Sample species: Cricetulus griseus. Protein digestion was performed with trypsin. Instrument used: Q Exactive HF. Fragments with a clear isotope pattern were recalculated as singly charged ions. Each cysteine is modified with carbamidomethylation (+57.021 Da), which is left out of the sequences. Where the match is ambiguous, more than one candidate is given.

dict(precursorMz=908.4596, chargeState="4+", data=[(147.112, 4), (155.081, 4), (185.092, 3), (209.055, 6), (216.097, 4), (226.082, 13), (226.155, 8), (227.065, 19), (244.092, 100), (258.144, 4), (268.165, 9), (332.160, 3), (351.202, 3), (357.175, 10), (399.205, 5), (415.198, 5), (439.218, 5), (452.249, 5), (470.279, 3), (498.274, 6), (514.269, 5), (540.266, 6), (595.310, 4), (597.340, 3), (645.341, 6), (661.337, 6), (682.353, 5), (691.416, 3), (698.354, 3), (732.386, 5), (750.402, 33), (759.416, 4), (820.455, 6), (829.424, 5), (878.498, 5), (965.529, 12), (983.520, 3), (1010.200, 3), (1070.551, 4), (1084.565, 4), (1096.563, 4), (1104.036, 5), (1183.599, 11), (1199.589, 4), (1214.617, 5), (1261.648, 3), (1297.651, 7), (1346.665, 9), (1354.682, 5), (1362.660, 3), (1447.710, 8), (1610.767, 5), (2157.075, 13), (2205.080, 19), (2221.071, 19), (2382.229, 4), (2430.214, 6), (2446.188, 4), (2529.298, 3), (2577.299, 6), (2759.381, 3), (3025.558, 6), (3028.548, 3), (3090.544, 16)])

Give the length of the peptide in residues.
32 residues long.

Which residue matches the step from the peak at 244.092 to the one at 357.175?
A residue mass of 113.084, that of leucine or isoleucine (L/I), matches the observed gap of 113.083.

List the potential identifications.
DQIPSPGLM(ox)VFPKPPSALEYTYSMSKPLTYEK
Assignment confidence: 95%

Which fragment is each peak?
147.112 y1, 155.081 int(PG), 185.092 int(PS), 216.097 a2, 226.082 b2-H2O, 226.155 int(PK), 227.065 b2-NH3, 244.092 b2, 258.144 y2-H2O, 268.165 int(PGL), 357.175 b3, 415.198 int(PGLM(ox)), 439.218 y3, 452.249 int(PSPGL), 514.269 int(PGLM(ox)V), 540.266 y4, 595.310 int(PPSALE), 661.337 int(PGLM(ox)VF), 732.386 y6-H2O, 750.402 y6, 878.498 y7, 965.529 y8, 1096.563 y9, 1183.599 y10, 1346.665 y11, 1447.710 y12, 1610.767 y13, 2205.080 y19, 2430.214 y21, 2577.299 y22, 2759.381 y24-CH4SO, 3090.544 y27

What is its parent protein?
Sodium/potassium-transporting ATPase subunit beta (I79_000753, G3GSY1), residues 77 to 108; number of other genes with the same peptide: 1.

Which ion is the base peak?
Ion b2 is the peak at m/z 244.092: the first 2 residues (DQ), charge 1+.

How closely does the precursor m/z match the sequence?
m/z calculated: 908.4582. Resulting error: +1.5 ppm.